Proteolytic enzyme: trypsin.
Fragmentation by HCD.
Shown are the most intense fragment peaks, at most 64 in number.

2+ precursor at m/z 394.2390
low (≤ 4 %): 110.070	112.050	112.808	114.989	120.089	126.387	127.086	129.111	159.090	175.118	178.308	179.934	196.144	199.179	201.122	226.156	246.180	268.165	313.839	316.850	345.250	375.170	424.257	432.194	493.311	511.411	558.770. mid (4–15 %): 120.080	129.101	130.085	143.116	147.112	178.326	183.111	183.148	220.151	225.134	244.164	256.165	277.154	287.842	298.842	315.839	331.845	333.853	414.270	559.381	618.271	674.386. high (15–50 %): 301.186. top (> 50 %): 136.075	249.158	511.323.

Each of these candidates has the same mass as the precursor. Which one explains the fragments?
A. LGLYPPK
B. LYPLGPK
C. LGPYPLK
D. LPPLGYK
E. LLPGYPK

Answer: B
The b and y ions that match come to 3 for A, 8 for B, 3 for C, 2 for D and 3 for E.

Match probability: 99%
Interpreted peaks: 147.112 is y1 +K, 244.164 is y2 +P, 301.186 is y3 +G, 414.270 is y4 +L, 511.323 is y5 +P, 256.165 is y5^2+, 674.386 is y6 +Y, 277.154 is b2 +LY, 129.101 is y1-18, 130.085 is y1-17, 226.156 is y2-18, 249.158 is a2, 268.165 is internal PLG, 136.075 is imm Y